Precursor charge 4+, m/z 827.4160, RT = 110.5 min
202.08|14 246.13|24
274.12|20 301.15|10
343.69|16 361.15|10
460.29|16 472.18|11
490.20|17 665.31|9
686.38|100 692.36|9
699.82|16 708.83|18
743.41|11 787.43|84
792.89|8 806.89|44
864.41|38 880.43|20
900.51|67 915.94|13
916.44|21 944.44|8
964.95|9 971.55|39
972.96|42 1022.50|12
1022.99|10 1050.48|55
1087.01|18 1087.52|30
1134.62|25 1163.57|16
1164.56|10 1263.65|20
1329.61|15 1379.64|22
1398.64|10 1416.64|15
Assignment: SNVYGK(+57.02)NHDTGVSPVFAGGVEYAITPEIATR (weak); alternatively SNVYGKNH(+57.02)DTGVSPVFAGGVEYAITPEIATR (very weak)
Precursor neutral mass: 3305.635 Da
Peak assignments under the best match: [(202.08, "b2"), (301.15, "b3"), (343.69, "y6²⁺"), (460.29, "y4"), (665.31, "b12²⁺"), (686.38, "y6"), (699.82, "b13-H2O²⁺"), (708.83, "b13²⁺"), (787.43, "y7"), (806.89, "b15²⁺"), (880.43, "b16²⁺"), (900.51, "y8"), (915.94, "b17²⁺"), (916.44, "b17²⁺ isotope"), (944.44, "b18²⁺"), (971.55, "y9"), (972.96, "b19²⁺"), (1022.50, "b20²⁺"), (1087.01, "b21²⁺"), (1087.52, "b21²⁺ isotope"), (1134.62, "y10"), (1263.65, "y11"), (1329.61, "b12"), (1398.64, "b13-H2O"), (1416.64, "b13")]

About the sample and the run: Sample details: organism: Bdellovibrio bacteriovorus; material: cells; extract: whole cell extract; method: Q Exactive, HCD, 120 min gradient. The protease here was trypsin. Fragmented using HCD.